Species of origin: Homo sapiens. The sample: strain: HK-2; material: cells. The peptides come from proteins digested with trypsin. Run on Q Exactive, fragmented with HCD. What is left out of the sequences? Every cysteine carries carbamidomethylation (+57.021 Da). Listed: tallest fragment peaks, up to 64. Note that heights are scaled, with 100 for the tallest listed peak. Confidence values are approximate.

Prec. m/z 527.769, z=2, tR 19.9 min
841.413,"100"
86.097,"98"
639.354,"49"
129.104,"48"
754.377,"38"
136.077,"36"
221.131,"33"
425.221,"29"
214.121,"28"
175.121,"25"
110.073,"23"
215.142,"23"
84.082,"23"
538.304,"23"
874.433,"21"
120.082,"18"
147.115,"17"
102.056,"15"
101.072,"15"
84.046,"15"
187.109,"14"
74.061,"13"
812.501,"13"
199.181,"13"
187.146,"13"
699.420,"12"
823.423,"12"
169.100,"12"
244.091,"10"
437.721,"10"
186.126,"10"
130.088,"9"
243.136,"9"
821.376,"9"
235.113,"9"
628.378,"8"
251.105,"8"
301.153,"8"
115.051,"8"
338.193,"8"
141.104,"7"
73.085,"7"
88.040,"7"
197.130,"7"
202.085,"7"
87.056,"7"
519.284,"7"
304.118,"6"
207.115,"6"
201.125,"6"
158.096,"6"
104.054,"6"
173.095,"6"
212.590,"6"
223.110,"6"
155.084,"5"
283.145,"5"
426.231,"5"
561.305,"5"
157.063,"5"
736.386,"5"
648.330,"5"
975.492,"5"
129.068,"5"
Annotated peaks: y1 at 175.121, y3 at 425.221, y4 at 538.304, y5 at 639.354, y6 at 754.377, y7 at 841.413, b2 at 115.051, b3 at 214.121, b4 at 301.153, y1-NH3 at 158.096, b4-H2O at 283.145, a2 at 87.056, a3 at 186.126, VS-H2O internal at 169.100, VS internal at 187.109, TI-CO internal at 187.146, TI-H2O internal at 197.130, IS internal at 201.125, TI internal at 215.142, SY-CO internal at 223.110, SY internal at 251.105, SDT internal at 304.118, imm T at 74.061, imm L/I at 86.097, imm D at 88.040, imm Y at 136.077
Suggested sequence: GGVSDTISYR
Estimated probability: 99%
Theoretical neutral mass: 1053.5091 Da
From protein: Allograft inflammatory factor 1-like (AIF1L, Q9BQI0)
Residues: 97-106
Neutral mass: 1053.523 Da
Order not fixed by the main ion series: S8-Y9